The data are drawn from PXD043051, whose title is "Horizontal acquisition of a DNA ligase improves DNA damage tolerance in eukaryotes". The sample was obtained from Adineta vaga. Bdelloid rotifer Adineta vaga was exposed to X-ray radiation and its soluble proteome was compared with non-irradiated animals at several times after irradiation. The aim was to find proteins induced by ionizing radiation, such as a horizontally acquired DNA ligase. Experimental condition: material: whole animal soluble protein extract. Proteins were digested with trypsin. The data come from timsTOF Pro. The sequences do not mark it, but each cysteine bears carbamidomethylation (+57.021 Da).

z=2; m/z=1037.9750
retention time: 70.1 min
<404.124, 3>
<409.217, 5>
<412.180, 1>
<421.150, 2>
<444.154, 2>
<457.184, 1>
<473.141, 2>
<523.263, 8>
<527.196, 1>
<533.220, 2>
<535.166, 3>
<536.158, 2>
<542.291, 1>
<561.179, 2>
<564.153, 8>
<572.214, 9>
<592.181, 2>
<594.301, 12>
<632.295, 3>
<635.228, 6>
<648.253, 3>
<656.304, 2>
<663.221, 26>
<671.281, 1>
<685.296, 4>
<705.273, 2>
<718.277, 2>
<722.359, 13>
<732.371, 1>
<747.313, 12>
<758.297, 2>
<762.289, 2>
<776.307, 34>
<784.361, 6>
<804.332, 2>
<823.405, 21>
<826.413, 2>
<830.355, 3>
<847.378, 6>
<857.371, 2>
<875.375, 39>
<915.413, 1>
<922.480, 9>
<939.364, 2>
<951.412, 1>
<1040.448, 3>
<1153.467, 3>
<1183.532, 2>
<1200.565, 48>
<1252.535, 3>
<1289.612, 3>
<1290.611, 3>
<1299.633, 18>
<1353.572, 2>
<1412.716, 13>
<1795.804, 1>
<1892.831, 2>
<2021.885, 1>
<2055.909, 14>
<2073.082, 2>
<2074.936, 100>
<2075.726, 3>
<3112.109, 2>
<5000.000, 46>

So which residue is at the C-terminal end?
R, that is, arginine.

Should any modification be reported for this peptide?
No, nothing to report.

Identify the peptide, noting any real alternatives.
GADCCVLVYDVTQANSFR - firm, 99%

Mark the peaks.
404.124 b4+ | 409.217 y3+ | 523.263 y4+ | 533.220 int CCVL | 535.166 int DCCV | 536.158 a5+ | 564.153 b5+ | 594.301 y5+ | 635.228 a6+ | 663.221 b6+ | 722.359 y6+ | 758.297 b7-H2O+ | 776.307 b7+ | 823.405 y7+ | 847.378 a8+ | 857.371 b8-H2O+ | 875.375 b8+ | 922.480 y8+ | 1153.467 b10+ | 1183.532 y10-NH3+ | 1200.565 y10+ | 1252.535 b11+ | 1299.633 y11+ | 1353.572 b12+ | 1412.716 y12+ | 2074.936 precursor+

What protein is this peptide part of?
Groucho/TLE N-terminal Q-rich domain-containing protein (EDS130_LOCUS3167, A0A813QKM1, Adineta ricciae), residues 890 to 907; it is shared, with other genes numbering 2.

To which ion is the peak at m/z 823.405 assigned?
The annotation at m/z 823.405 is y7+, which stands for the last 7 residues (TQANSFR), charge 1+.

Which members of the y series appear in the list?
y3, y4, y5, y6, y7, y8, y10, y11 and y12.